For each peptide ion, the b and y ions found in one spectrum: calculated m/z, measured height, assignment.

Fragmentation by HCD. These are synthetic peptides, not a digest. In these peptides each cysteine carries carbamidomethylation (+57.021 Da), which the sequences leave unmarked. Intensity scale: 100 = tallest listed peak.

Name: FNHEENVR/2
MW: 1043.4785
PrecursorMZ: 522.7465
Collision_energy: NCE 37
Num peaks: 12
175.119 33 y1
262.119 6 b2
274.187 4 y2
388.230 16 y3
392.191 93 y6 2+
399.178 11 b3
449.212 14 y7 2+
517.273 57 y4
528.220 3 b4
646.315 100 y5
783.374 46 y6
897.417 5 y7

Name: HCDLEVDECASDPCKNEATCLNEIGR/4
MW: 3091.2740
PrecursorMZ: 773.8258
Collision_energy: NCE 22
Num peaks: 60
175.119 6 y1
232.140 36 y2
294.659 4 y5 2+
298.097 4 b2
328.129 2 b5 2+
345.224 30 y3
351.201 9 y6 2+
377.663 5 b6 2+
413.124 3 b3
431.216 30 y7 2+
435.177 5 b7 2+
474.267 25 y4
481.740 40 y8 2+
499.698 20 b8 2+
517.258 5 y9 2+
526.208 10 b4
554.596 10 y14 3+
579.713 13 b9 2+
581.780 2 y10 2+
588.310 100 y5
592.938 2 y15 3+
606.236 3 b15 3+
615.232 16 b10 2+
638.801 1 y11 2+
644.250 6 b16 3+
655.250 36 b5
658.748 7 b11 2+
687.265 56 b17 3+
698.972 4 y18 3+
701.394 56 y6
702.849 4 y12 2+
710.944 19 b18 3+
716.261 8 b12 2+
744.626 30 b19 3+
754.319 42 b6
831.390 57 y14 2+
844.803 2 b14 2+
861.425 49 y7
869.346 25 b7
888.904 12 y15 2+
908.850 11 b15 2+
916.693 10 b23 3+
932.420 33 y16 2+
962.472 54 y8
965.872 16 b16 2+
967.938 18 y17 2+
998.388 22 b8
1030.393 26 b17 2+
1033.510 12 y9
1047.954 9 y18 2+
1065.912 27 b18 2+
1116.436 11 b19 2+
1158.419 6 b9
1169.989 2 y20 2+
1196.451 7 b20 2+
1229.456 4 b10
1252.993 2 b21 2+
1276.595 2 y11
1316.488 2 b11
1431.515 10 b12

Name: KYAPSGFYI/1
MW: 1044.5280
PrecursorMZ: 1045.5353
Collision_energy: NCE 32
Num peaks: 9
295.165 17 y2
363.203 16 b3
547.287 3 b5
586.287 4 y5
604.309 7 b6
683.340 100 y6
751.377 29 b7
754.377 35 y7
914.441 22 b8

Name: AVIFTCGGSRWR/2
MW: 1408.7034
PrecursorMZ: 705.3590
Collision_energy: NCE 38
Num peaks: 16
171.113 100 b2
175.119 55 y1
284.197 53 b3
359.691 6 y6 2+
361.198 16 y2
490.230 13 y8 2+
532.313 5 b5
563.764 37 y9 2+
620.306 48 y10 2+
669.840 6 y11 2+
718.374 13 y6
878.405 17 y7
979.453 23 y8
1049.520 12 b10
1126.521 19 y9
1235.599 7 b11

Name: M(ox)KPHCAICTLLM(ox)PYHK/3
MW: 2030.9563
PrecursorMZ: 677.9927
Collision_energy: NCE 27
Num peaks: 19
147.113 37 y1
276.138 14 b2
371.162 48 b6 2+
427.704 52 b7 2+
507.720 41 b8 2+
544.288 88 y4
558.243 64 b9 2+
589.788 37 y9 2+
614.785 76 b10 2+
646.331 15 y10 2+
671.327 44 b11 2+
691.323 51 y5
744.845 40 b12 2+
804.407 87 y6
854.401 46 b7
878.920 100 y14 2+
917.491 20 y7
1018.539 54 y8
1178.570 75 y9

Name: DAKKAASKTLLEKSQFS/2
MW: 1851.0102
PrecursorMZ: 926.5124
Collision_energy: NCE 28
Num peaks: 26
253.118 3 y2
381.177 5 y3
443.261 13 b4
514.298 14 b5
585.336 11 b6
596.304 18 y5
628.864 5 b12 2+
672.367 8 b7
692.912 28 b13 2+
725.346 12 y6
736.428 13 b14 2+
769.433 9 y14 2+
800.457 72 b15 2+
800.462 72 b8
833.480 6 y15 2+
838.430 10 y7
868.999 17 y16 2+
873.991 100 b16 2+
1014.594 11 b10
1052.562 6 y9
1127.678 13 b11
1256.721 12 b12
1267.689 6 y11
1338.726 7 y12
1384.816 6 b13
1409.763 5 y13

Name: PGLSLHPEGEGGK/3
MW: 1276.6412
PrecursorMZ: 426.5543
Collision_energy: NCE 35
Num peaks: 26
131.081 1 y3 2+
147.113 15 y1
155.081 28 b2
204.134 8 y2
261.156 24 y3
268.166 11 b3
303.174 5 b6 2+
337.161 32 y7 2+
355.198 15 b4
390.198 4 y4
405.691 21 y8 2+
416.222 2 b8 2+
444.732 1 b9 2+
447.220 35 y5
462.233 2 y9 2+
468.282 7 b5
505.749 11 y10 2+
537.764 2 b11 2+
562.291 7 y11 2+
576.262 25 y6
590.801 29 y12 2+
605.341 11 b6
673.315 100 y7
810.374 12 y8
923.458 2 y9
1010.490 4 y10

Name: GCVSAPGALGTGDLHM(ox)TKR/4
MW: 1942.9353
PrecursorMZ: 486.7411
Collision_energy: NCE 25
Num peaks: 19
175.119 8 y1
218.059 19 b2
401.224 11 y6 2+
415.552 4 y11 3+
475.197 7 b5
490.589 33 y14 3+
514.268 6 y15 3+
537.772 16 y9 2+
566.282 100 y10 2+
576.302 24 y17 3+
622.824 25 y11 2+
629.271 9 b7
658.343 6 y12 2+
686.854 11 y13 2+
688.356 7 y5
700.308 28 b8
735.380 17 y14 2+
770.899 5 y15 2+
814.415 5 y16 2+

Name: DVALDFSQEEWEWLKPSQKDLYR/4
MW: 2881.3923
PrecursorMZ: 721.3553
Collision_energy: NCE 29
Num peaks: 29
175.119 9 y1
215.103 100 b2
286.140 82 b3
338.182 5 y2
399.224 11 b4
451.266 15 y3
503.769 29 y8 2+
514.251 6 b5
567.817 21 y9 2+
624.359 11 y10 2+
669.671 7 y15 3+
694.388 6 y5
712.357 19 y16 3+
717.399 31 y11 2+
741.367 26 y17 3+
781.920 22 y12 2+
790.390 29 y18 3+
828.733 34 y19 3+
866.427 15 y20 3+
874.960 38 y13 2+
890.106 15 y21 3+
909.479 10 y7
939.481 38 y14 2+
1004.002 47 y15 2+
1006.532 48 y8
1068.031 20 y16 2+
1111.547 48 y17 2+
1185.082 16 y18 2+
1242.595 24 y19 2+

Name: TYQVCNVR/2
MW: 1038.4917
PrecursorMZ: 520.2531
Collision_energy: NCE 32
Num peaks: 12
175.119 10 y1
265.118 23 b2
274.187 4 y2
274.634 4 y4 2+
388.230 8 y3
393.177 8 b3
469.729 1 y7 2+
492.245 1 b4
548.261 38 y4
647.329 60 y5
775.388 100 y6
938.451 3 y7

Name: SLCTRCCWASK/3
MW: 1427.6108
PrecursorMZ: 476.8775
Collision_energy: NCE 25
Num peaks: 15
147.113 3 y1
201.123 9 b2
234.145 3 y2
305.182 1 y3
309.655 1 b5 2+
361.154 1 b3
462.202 1 b4
484.215 1 y7 2+
491.261 1 y4
534.739 14 y8 2+
598.244 1 b9 2+
614.755 100 y9 2+
651.292 1 y5
671.297 6 y10 2+
811.323 1 y6

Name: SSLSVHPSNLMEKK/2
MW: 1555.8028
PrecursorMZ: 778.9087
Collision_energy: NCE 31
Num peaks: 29
147.113 14 y1
175.071 5 b2
275.208 24 y2
288.155 8 b3
375.187 17 b4
404.250 8 y3
473.755 2 y8 2+
474.256 5 b5
535.291 7 y4
542.284 24 y9 2+
591.819 4 y10 2+
611.315 42 b6
635.335 12 y11 2+
648.375 2 y5
691.877 8 y12 2+
705.856 3 b13 2+
735.393 5 y13 2+
795.400 2 b8
849.450 11 y7
909.442 7 b9
946.503 100 y8
1022.527 10 b10
1083.562 35 y9
1153.567 12 b11
1182.630 6 y10
1269.662 6 y11
1282.610 21 b12
1382.746 2 y12
1410.705 4 b13